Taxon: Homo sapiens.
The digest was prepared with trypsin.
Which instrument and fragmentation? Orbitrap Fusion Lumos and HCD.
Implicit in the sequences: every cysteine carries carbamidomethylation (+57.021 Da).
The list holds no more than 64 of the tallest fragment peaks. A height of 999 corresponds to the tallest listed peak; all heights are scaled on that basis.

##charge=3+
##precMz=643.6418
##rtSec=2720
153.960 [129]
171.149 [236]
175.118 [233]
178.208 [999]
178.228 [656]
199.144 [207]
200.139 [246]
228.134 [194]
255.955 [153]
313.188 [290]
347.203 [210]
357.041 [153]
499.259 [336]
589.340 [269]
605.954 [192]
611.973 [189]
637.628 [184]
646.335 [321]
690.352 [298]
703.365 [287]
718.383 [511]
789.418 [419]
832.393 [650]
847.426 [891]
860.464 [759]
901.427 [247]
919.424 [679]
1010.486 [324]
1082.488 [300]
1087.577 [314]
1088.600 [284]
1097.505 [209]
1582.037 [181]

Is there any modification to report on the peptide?
Yes; a diglycine remnant of ubiquitin on K12.

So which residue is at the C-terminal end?
It is arginine (R).

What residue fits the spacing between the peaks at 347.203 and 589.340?
A difference of 242.137 is observed; it matches lysine (K) with a diglycine remnant of ubiquitin, residue mass 242.138.

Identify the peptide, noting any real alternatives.
RVNEFGESYEEK[GG]ATR
Estimated confidence: 99%

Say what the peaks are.
y1 175.12
y3 347.20
y4 589.34
y5 718.38
y6 847.43
y7 1010.49
b4 499.26
b5 646.34
b7 832.39
b8 919.42
b9 1082.49

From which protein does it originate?
Lipid scramblase CLPTM1L (CLPTM1L, Q96KA5), residues 519 to 533.

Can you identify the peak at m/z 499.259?
The peak at m/z 499.259 comes from b4, that is, the first 4 residues (RVNE), charge 1+.

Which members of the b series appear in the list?
b4, b5, b7, b8 and b9.